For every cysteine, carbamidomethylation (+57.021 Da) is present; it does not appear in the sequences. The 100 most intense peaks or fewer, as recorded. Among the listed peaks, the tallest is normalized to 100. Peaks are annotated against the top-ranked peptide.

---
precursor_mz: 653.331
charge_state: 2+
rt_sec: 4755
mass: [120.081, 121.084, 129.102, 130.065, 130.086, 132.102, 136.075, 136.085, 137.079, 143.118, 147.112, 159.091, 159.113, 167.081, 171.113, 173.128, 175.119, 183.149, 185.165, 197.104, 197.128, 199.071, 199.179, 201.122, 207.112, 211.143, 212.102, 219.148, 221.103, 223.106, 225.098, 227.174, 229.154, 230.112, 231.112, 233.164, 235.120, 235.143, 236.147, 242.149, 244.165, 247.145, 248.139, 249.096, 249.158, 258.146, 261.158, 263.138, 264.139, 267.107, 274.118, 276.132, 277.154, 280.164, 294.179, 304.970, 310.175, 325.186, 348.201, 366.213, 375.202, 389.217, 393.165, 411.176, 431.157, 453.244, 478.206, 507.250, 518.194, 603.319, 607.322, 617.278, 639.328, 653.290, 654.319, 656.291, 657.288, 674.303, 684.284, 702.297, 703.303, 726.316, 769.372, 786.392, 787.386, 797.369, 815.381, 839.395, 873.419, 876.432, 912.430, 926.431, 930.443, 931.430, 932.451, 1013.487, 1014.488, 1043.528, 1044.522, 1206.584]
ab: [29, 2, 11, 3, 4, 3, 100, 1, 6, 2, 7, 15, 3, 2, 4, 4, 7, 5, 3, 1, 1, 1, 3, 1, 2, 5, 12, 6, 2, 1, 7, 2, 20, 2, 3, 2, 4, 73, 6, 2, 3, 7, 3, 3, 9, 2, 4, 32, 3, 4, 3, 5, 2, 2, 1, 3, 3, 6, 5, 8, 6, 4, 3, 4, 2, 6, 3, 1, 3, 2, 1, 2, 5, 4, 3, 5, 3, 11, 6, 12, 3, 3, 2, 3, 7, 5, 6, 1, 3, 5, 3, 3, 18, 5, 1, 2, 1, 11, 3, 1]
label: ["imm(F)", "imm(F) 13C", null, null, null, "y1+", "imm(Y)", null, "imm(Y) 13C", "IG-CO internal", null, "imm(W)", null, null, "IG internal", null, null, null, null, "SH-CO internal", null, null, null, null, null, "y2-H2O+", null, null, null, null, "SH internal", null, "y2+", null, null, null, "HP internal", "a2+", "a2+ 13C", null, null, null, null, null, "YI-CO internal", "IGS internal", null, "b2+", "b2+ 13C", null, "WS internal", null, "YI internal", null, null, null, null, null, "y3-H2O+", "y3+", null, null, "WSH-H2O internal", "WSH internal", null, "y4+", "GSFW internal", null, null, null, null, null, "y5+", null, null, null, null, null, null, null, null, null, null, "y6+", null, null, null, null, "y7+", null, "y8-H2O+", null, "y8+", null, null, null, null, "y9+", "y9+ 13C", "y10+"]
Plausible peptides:
- VYIGSFWSHPL - 99%
Modified residues: none; Calculated mass: 1304.6554 Da; Backbone bonds with an ion: 10 of 10; Measured neutral mass: 1304.647 Da

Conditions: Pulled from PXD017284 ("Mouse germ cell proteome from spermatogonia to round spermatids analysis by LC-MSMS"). The sample was prepared from Mus musculus. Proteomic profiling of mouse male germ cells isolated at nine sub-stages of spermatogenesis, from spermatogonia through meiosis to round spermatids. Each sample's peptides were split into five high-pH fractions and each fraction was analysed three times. Sample conditions: material: male germ cells; fraction: fraction 5. Peptides were produced with trypsin as the protease. Acquired on Q Exactive HF with HCD.